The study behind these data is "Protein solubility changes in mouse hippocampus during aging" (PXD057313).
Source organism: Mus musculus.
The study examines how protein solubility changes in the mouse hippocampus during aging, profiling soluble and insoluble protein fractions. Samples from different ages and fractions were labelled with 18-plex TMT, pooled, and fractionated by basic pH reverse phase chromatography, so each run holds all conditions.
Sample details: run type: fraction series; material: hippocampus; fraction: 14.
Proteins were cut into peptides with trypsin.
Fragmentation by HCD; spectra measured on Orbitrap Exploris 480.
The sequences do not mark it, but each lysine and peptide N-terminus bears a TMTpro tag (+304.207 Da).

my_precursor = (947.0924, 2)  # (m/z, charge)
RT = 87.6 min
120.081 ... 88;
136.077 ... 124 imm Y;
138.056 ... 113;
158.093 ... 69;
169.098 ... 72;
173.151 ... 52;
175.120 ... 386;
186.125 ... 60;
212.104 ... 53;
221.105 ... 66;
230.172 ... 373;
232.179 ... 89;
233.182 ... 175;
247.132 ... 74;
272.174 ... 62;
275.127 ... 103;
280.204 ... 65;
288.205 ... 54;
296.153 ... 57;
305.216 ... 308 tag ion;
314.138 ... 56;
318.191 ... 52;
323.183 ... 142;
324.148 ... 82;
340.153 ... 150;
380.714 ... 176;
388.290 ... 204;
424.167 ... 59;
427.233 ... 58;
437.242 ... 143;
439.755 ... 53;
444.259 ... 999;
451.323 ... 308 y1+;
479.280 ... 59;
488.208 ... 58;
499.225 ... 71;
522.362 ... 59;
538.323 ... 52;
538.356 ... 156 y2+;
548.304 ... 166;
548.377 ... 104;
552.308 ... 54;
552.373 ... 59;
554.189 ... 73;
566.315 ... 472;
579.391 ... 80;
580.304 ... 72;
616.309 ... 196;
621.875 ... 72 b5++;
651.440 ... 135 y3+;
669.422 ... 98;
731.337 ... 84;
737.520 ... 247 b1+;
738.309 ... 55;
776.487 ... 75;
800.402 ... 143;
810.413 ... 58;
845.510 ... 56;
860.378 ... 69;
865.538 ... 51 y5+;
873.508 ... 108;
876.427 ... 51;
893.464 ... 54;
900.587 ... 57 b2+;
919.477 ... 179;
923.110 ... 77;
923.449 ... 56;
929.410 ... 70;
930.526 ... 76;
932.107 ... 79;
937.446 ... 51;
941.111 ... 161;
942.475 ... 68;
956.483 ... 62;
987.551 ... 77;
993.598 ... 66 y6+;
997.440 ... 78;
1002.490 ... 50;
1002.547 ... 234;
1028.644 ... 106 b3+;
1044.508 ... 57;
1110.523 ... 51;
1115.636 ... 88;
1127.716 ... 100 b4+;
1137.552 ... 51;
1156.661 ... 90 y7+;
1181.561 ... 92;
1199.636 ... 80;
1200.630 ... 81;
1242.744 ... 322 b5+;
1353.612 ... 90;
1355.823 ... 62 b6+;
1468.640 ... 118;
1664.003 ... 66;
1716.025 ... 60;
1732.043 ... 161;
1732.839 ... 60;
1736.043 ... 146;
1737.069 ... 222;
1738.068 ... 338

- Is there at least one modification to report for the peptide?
  No, none to report.

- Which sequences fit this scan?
  KYQVDLSK
Confidence: almost certain, 99%